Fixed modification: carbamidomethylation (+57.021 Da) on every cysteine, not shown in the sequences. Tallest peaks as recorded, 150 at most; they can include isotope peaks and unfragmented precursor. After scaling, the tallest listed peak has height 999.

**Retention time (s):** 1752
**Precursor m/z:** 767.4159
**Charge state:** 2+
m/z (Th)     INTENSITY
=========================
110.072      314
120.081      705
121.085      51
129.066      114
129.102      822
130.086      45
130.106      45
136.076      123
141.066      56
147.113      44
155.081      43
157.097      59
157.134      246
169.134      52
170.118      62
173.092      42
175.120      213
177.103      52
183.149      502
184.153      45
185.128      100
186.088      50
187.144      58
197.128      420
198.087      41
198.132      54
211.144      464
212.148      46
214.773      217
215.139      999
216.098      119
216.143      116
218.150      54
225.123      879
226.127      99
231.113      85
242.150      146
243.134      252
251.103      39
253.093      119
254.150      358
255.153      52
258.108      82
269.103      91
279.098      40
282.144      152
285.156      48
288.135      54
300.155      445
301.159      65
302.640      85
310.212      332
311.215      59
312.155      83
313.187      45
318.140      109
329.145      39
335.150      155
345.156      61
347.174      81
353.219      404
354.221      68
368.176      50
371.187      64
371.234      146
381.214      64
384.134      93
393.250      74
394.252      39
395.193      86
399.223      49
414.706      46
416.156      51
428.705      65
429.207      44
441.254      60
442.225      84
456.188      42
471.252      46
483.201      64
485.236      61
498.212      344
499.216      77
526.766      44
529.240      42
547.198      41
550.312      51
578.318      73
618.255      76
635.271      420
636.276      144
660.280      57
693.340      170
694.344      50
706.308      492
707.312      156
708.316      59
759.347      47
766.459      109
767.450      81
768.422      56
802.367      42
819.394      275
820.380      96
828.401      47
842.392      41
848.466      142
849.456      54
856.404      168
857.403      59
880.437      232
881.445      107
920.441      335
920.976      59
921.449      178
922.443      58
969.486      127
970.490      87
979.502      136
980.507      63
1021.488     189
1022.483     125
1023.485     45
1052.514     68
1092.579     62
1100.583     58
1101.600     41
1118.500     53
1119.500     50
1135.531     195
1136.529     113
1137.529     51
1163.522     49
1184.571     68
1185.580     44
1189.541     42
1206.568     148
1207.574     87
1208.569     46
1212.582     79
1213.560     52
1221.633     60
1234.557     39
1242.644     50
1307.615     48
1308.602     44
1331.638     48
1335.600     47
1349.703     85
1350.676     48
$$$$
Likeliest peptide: AIGAELVSFEEAVAK - 90%
Chemical formula: C69H112N16O23
Calculated mass: 1532.8086 Da
Precursor error: +5.6 ppm
Backbone bonds with an ion: 8 of 14
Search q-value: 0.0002
From protein: D-3-phosphoglycerate dehydrogenase (LOC100841053, I1I7I4)
Measured neutral mass: 1532.817 Da
Explained peaks:
129.102 → y1-H2O
120.081 → imm(F)
157.134 → a2
880.437 → y8
371.234 → y4-NH3
242.150 → b3
979.502 → y9
881.445 → y8 isotope
185.128 → b2
1349.703 → y13
442.225 → b5
980.507 → y9 isotope
1092.579 → y10
1221.633 → y11
218.150 → y2
121.085 → imm(F) isotope
130.086 → y1-NH3
313.187 → b4
130.106 → y1-H2O isotope
147.113 → y1

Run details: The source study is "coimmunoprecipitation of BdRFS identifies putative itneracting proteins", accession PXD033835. Origin (species): Brachypodium distachyon. The sample: material: leaf; health: healthy; extract: co-immunoprecipitation eluate, in-gel trypsin digest. Proteolysis was carried out with trypsin. Peptides were fragmented with HCD and the spectra were recorded on Q Exactive HF.